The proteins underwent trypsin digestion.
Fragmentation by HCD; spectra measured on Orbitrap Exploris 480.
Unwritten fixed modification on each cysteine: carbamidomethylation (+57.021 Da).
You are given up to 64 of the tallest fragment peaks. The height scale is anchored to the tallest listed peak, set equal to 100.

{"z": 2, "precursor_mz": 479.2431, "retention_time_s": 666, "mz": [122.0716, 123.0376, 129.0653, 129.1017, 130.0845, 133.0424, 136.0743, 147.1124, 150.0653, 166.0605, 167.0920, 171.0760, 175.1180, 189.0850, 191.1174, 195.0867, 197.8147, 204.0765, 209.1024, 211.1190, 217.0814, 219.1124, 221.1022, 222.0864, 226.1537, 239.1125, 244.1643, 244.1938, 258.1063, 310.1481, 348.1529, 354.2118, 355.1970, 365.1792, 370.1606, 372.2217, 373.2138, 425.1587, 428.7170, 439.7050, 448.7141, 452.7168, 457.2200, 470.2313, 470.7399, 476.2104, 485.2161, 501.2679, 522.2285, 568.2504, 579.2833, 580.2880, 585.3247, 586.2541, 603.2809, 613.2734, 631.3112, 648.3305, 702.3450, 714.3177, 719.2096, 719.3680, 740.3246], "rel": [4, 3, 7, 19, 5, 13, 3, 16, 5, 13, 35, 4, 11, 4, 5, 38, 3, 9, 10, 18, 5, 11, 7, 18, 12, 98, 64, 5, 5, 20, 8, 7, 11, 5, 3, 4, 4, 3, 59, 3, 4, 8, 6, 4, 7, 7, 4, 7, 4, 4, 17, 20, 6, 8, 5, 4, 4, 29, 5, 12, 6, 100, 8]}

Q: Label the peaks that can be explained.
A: 147.1124 = y1 +K, 244.1643 = y2 +P, 372.2217 = y3 +Q, 501.2679 = y4 +E, 648.3305 = y5 +F, 719.3680 = y6 +A, 428.7170 = y7²⁺ +H, 239.1125 = b2 +TH, 310.1481 = b3 +A, 457.2200 = b4 +F, 586.2541 = b5 +E, 714.3177 = b6 +Q, 129.1017 = y1-H2O, 130.0845 = y1-NH3, 226.1537 = y2-H2O, 354.2118 = y3-H2O, 355.1970 = y3-NH3, 631.3112 = y5-NH3, 702.3450 = y6-NH3, 221.1022 = b2-H2O, 568.2504 = b5-H2O, 211.1190 = a2, 470.2313 = precursor-H2O²⁺, 191.1174 = internal AF-CO, 209.1024 = internal HA, 219.1124 = internal AF, 258.1063 = internal EQ, 348.1529 = internal AFE, 476.2104 = internal AFEQ

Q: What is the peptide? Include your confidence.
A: THAFEQPK (prob. 99%)

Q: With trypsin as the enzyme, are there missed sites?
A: Zero missed sites.

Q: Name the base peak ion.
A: Identity of m/z 719.3680: y6 - the last 6 residues (AFEQPK), charge 1+.

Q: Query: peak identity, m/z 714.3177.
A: What appears at m/z 714.3177 is b6, namely the first 6 residues (THAFEQ), charge 1+.